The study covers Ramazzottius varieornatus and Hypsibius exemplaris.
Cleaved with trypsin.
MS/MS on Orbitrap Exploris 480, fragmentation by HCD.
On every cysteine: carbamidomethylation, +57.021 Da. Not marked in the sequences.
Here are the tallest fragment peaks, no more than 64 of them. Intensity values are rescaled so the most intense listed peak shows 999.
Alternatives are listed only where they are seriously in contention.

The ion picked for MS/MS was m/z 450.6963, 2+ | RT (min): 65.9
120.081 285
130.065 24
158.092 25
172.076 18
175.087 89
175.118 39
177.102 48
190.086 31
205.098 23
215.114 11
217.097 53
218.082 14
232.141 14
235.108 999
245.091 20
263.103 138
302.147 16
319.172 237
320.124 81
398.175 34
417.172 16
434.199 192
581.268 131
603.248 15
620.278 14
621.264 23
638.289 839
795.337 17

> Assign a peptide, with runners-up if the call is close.
DFGFDSGR
Reliability: very strong, 99%
Alternatives: nothing close

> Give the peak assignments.
175.12 is y1, 232.14 is y2, 319.17 is y3, 434.20 is y4, 581.27 is y5, 638.29 is y6, 263.10 is b2, 320.12 is b3, 158.09 is y1-NH3, 215.11 is y2-NH3, 302.15 is y3-NH3, 417.17 is y4-NH3, 620.28 is y6-H2O, 621.26 is y6-NH3, 245.09 is b2-H2O, 235.11 is a2, 177.10 is int FG-CO, 205.10 is int FG, 120.08 is immonium F

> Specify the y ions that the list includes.
y1, y2, y3, y4, y5 and y6.

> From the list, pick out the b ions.
b2 and b3.

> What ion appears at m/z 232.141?
The signal at m/z 232.141 corresponds to y2, namely the last 2 residues (GR), charge 1+.